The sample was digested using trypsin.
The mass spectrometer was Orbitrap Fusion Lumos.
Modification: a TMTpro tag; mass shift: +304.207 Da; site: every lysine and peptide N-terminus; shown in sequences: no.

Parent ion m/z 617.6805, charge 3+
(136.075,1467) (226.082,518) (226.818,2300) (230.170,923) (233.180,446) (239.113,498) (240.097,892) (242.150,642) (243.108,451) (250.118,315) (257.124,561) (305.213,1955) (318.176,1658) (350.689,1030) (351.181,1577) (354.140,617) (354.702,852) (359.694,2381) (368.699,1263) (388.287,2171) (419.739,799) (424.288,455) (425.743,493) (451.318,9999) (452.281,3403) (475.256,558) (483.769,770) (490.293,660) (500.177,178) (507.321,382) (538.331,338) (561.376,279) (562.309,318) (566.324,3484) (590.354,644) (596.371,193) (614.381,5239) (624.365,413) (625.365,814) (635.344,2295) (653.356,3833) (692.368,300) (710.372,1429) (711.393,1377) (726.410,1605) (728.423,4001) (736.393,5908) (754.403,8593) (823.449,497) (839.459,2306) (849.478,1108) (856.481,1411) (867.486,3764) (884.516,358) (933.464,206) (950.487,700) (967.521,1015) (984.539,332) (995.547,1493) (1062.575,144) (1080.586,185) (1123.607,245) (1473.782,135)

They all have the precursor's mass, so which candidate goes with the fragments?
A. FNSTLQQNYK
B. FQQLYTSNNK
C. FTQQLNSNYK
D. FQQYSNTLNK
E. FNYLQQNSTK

Candidate A: FNSTLQQNYK. b and y ions with a match: 12 for A, 4 for B, 5 for C, 2 for D and 3 for E.

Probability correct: 99%
Ion assignments:
ion	m/z
imm. Y	136.075
internal-LQ	242.150
internal-QN	243.108
internal-QQ	257.124
whole tag	305.213
a1	424.288
y1	451.318
b1	452.281
a2	538.331
b2	566.324
y2-18	596.371
y2	614.381
a3	625.365
b3-18	635.344
b3	653.356
y3-17	711.393
a4	726.410
y3	728.423
b4-18	736.393
b4	754.403
y4-17	839.459
b5-18	849.478
y4	856.481
b5	867.486
y5-17	967.521
y5	984.539
b6	995.547
b7	1123.607